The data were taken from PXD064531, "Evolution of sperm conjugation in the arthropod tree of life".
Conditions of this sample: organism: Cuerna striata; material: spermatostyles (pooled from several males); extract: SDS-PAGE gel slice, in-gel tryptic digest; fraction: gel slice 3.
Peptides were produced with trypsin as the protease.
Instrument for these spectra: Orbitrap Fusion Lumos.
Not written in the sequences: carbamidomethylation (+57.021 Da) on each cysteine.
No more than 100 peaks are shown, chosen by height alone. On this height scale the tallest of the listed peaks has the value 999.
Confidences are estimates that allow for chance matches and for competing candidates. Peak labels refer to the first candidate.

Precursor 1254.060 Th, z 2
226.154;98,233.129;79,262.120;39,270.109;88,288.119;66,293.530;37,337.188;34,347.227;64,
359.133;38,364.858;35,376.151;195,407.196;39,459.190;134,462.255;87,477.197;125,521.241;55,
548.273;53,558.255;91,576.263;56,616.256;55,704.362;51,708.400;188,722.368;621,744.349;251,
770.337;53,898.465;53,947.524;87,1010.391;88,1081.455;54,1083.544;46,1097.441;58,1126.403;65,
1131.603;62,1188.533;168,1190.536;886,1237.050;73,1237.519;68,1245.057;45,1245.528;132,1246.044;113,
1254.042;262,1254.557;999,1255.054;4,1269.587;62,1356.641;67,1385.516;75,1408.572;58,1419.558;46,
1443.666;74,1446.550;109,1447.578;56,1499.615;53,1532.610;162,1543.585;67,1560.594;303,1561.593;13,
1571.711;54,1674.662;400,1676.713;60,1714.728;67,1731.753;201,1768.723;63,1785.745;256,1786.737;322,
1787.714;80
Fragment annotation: 270.109 b3-H2O, 288.119 b3, 347.227 y3, 376.151 int PYD, 462.255 y4, 477.197 int PYDT, 576.263 int PYDTV, 704.362 y6-H2O, 722.368 y6, 947.524 y8, 1245.057 p-H2O^2+, 1245.528 p-NH3^2+, 1269.587 y11, 1356.641 y12, 1443.666 y13, 1446.550 b13, 1543.585 b14-NH3, 1560.594 b14, 1561.593 b14 13C, 1571.711 y14, 1714.728 y15-NH3, 1731.753 y15, 1768.723 b16-NH3, 1785.745 b16, 1786.737 b16 13C
What it could be:
#1 GTEFNNLCQSSGENPKPYDTVK with a sodium ion in place of a proton (+21.982 Da) (unlocalised) (fairly high)
Neutral mass: 2506.105 Da